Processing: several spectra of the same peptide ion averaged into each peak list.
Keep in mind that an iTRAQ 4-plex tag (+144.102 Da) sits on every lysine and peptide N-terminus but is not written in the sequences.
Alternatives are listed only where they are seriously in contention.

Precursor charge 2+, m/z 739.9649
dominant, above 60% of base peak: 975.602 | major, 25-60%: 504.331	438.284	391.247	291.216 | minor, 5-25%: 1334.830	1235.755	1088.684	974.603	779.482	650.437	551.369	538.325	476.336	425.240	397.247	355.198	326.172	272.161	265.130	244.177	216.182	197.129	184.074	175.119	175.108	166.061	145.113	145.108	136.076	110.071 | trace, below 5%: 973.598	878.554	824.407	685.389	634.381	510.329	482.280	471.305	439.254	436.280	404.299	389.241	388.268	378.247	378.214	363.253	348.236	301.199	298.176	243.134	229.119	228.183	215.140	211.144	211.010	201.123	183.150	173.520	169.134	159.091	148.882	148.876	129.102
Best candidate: VFIPVEVIFK (confidence 99%)
Modified residues: only the fixed ones
Chemical formula: C69[13C]6H119N13[15N]2O15
Intensity explained: 71%
Bond coverage: 9 of 9
Ions assigned: cleaved tag = 145.11; PV-CO internal = 169.13; IP-CO internal = 183.15; PV internal = 197.13; VE-CO internal = 201.12; IP internal = 211.14; a1+ = 216.18; VE internal = 229.12; b1+ = 244.18; y1+ = 291.22; PVE internal = 326.17; a2+ = 363.25; b2+ = 391.25; PVEV internal = 425.24; y2+ = 438.28; IPVE internal = 439.25; a3+ = 476.34; b3+ = 504.33; PVEVI internal = 538.33; y3+ = 551.37; y4+ = 650.44; PVEVIF internal = 685.39; y5+ = 779.48; y6+ = 878.55; y7+ = 975.60; y8+ = 1088.68; y9+ = 1235.76

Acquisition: Sample origin: Plasmodium falciparum. Fragment ions were generated by HCD.